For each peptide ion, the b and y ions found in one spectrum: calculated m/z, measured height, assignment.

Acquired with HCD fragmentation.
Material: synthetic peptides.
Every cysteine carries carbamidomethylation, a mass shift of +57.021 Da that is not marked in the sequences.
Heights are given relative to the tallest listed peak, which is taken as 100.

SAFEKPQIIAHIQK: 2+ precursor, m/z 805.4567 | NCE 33
147.113 = 5 y1+ / 159.076 = 11 b2+ / 275.171 = 20 y2+ / 306.145 = 47 b3+ / 388.255 = 18 y3+ /
435.187 = 24 b4+ / 451.243 = 2 b8++ / 507.785 = 2 b9++ / 524.319 = 9 y9++ / 525.314 = 24 y4+ /
543.303 = 1 b10++ / 563.282 = 2 b5+ / 588.367 = 16 y10++ / 596.352 = 23 y5+ / 611.833 = 20 b11++ /
652.888 = 3 y11++ / 668.375 = 6 b12++ / 709.436 = 12 y6+ / 726.422 = 6 y12++ / 732.404 = 8 b13++ /
761.941 = 2 y13++ / 822.520 = 7 y7+ / 950.578 = 4 y8+ / 1014.562 = 5 b9+ / 1047.631 = 100 y9+ /
1085.599 = 15 b10+ / 1175.726 = 9 y10+ / 1222.658 = 10 b11+ / 1304.769 = 5 y11+ / 1335.742 = 7 b12+ /
1451.837 = 1 y12+ / 1463.801 = 1 b13+

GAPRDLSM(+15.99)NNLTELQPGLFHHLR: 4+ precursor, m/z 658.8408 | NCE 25
129.066 = 4 b2+ / 175.119 = 2 y1+ / 288.203 = 2 y2+ / 422.703 = 3 b8++ / 479.724 = 3 b9++ /
483.265 = 3 y12+++ / 488.777 = 20 y8++ / 497.247 = 3 b5+ / 536.746 = 30 b10++ / 552.807 = 6 y9++ /
562.321 = 3 y4+ / 593.288 = 33 b11++ / 609.349 = 10 y10++ / 610.331 = 5 b6+ / 643.812 = 6 b12++ /
646.000 = 2 y16+++ / 673.870 = 26 y11++ / 697.363 = 7 b7+ / 709.389 = 6 y5+ / 724.394 = 100 y12++ /
780.936 = 26 y13++ / 835.432 = 7 y21+++ / 837.957 = 7 y14++ / 844.398 = 6 b8+ / 894.979 = 7 y15++ /
958.441 = 2 b9+ / 976.548 = 19 y8+ / 1072.484 = 3 b10+

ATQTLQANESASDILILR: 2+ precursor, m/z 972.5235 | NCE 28
175.119 = 21 y1+ / 288.203 = 27 y2+ / 301.151 = 7 b3+ / 401.287 = 23 y3+ / 402.198 = 26 b4+ /
514.371 = 17 y4+ / 515.282 = 8 b5+ / 627.455 = 19 y5+ / 643.341 = 6 b6+ / 714.378 = 15 b7+ /
829.514 = 17 y7+ / 900.551 = 21 y8+ / 957.464 = 14 b9+ / 987.583 = 43 y9+ / 1116.626 = 27 y10+ /
1230.669 = 78 y11+ / 1301.706 = 100 y12+ / 1429.765 = 70 y13+ / 1542.849 = 22 y14+ / 1643.896 = 19 y15+

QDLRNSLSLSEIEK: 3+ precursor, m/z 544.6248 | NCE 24
147.113 = 9 y1+ / 244.093 = 4 b2+ / 276.155 = 5 y2+ / 303.161 = 2 y5++ / 357.680 = 18 b6++ /
359.703 = 6 y6++ / 389.239 = 5 y3+ / 403.219 = 11 y7++ / 414.222 = 9 b7++ / 457.738 = 11 b8++ /
459.761 = 2 y8++ / 513.278 = 1 b4+ / 514.280 = 1 b9++ / 518.282 = 6 y4+ / 557.796 = 1 b10++ /
560.298 = 2 y10++ / 605.314 = 54 y5+ / 622.318 = 3 b11++ / 627.321 = 1 b5+ / 638.349 = 3 y11++ /
694.891 = 14 y12++ / 714.353 = 14 b6+ / 718.398 = 29 y6+ / 743.381 = 2 b13++ / 752.404 = 13 y13++ /
805.430 = 100 y7+ / 827.437 = 6 b7+ / 914.469 = 5 b8+ / 918.514 = 4 y8+

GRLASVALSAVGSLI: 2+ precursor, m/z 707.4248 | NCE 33
132.102 = 8 y1+ / 214.130 = 2 b2+ / 245.186 = 44 y2+ / 327.214 = 1 b3+ / 328.198 = 8 b7++ /
332.218 = 3 y3+ / 384.740 = 23 b8++ / 389.239 = 5 y4+ / 428.256 = 33 b9++ / 463.775 = 19 b10++ /
485.283 = 9 b5+ / 488.308 = 8 y5+ / 513.309 = 16 b11++ / 541.819 = 8 b12++ / 559.345 = 2 y6+ /
584.352 = 17 b6+ / 585.336 = 5 b13++ / 646.377 = 2 y7+ / 655.389 = 31 b7+ / 768.473 = 40 b8+ /
855.505 = 23 b9+ / 926.542 = 100 b10+ / 1025.610 = 41 b11+ / 1082.632 = 24 b12+ / 1169.664 = 41 b13+ /
1282.748 = 7 b14+

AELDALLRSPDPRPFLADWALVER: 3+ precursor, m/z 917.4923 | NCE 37
175.119 = 12 y1+ / 201.087 = 1 b2+ / 304.162 = 1 y2+ / 314.171 = 1 b3+ / 403.230 = 1 y3+ /
429.198 = 1 b4+ / 500.235 = 3 b5+ / 587.351 = 1 y5+ / 613.319 = 3 b6+ / 658.854 = 1 y11++ /
717.889 = 1 b13++ / 726.403 = 1 b7+ / 736.904 = 1 y12++ / 773.430 = 18 y6+ / 785.430 = 100 y13++ /
882.504 = 3 b8+ / 888.457 = 2 y7+ / 959.495 = 3 y8+ / 969.536 = 1 b9+ / 989.523 = 1 b18++ /
1072.579 = 3 y9+ / 1181.616 = 60 b11+ / 1219.647 = 2 y10+ / 1316.700 = 20 y11+

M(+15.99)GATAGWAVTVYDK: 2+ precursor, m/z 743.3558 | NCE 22
147.113 = 7 y1+ / 205.064 = 38 b2+ / 262.140 = 11 y2+ / 276.101 = 49 b3+ / 377.149 = 25 b4+ /
425.203 = 36 y3+ / 448.186 = 28 b5+ / 505.208 = 8 b6+ / 524.271 = 12 y4+ / 605.809 = 1 y11++ /
625.319 = 35 y5+ / 641.327 = 2 y12++ / 691.287 = 14 b7+ / 724.388 = 20 y6+ / 762.324 = 9 b8+ /
795.425 = 44 y7+ / 861.392 = 13 b9+ / 962.440 = 5 b10+ / 981.504 = 24 y8+ / 1038.526 = 100 y9+ /
1061.508 = 6 b11+ / 1109.563 = 53 y10+ / 1210.610 = 85 y11+ / 1224.572 = 3 b12+ / 1281.647 = 11 y12+ /
1338.669 = 7 y13+ / 1339.599 = 5 b13+

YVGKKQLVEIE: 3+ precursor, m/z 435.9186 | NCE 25
148.060 = 100 y1+ / 261.145 = 8 y2+ / 263.139 = 34 b2+ / 320.160 = 2 b3+ / 352.708 = 1 b6++ /
390.187 = 1 y3+ / 409.250 = 3 b7++ / 458.784 = 4 b8++ / 522.308 = 9 y9++ / 523.306 = 42 b9++ /
571.843 = 4 y10++ / 576.350 = 1 b5+ / 579.848 = 16 b10++ / 704.409 = 1 b6+ / 817.493 = 4 b7+ /
916.561 = 2 b8+ / 1045.604 = 6 b9+

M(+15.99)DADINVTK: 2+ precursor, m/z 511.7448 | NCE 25
147.113 = 22 y1+ / 248.160 = 48 y2+ / 263.070 = 74 b2+ / 287.682 = 1 y5++ / 334.107 = 39 b3+ /
347.229 = 14 y3+ / 380.714 = 1 y7++ / 449.134 = 21 b4+ / 461.272 = 57 y4+ / 562.218 = 8 b5+ /
574.356 = 42 y5+ / 676.261 = 7 b6+ / 689.383 = 89 y6+ / 760.420 = 100 y7+ / 775.329 = 14 b7+ /
875.447 = 48 y8+ / 876.377 = 2 b8+

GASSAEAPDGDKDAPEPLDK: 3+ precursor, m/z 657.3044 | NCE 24
129.066 = 18 b2+ / 147.113 = 2 y1+ / 216.098 = 13 b3+ / 262.140 = 2 y2+ / 303.130 = 4 b4+ /
349.690 = 4 y6++ / 374.167 = 10 b5+ / 385.208 = 1 y7++ / 472.277 = 8 y4+ / 503.210 = 4 b6+ /
506.769 = 2 y9++ / 574.247 = 5 b7+ / 592.793 = 7 y11++ / 601.252 = 1 b13++ / 636.771 = 2 b14++ /
650.307 = 3 y12++ / 698.372 = 12 y6+ / 698.833 = 68 y13++ / 734.352 = 62 y14++ / 749.818 = 1 b16++ /
769.409 = 4 y7+ / 798.873 = 100 y15++ / 834.392 = 85 y16++ / 877.908 = 52 y17++ / 884.436 = 2 y8+ /
912.400 = 5 b19++ / 921.424 = 47 y18++ / 1012.531 = 1 y9+ / 1127.558 = 1 y10+ / 1184.579 = 2 y11+ /
1201.497 = 1 b13+ / 1272.534 = 1 b14+ / 1396.659 = 2 y13+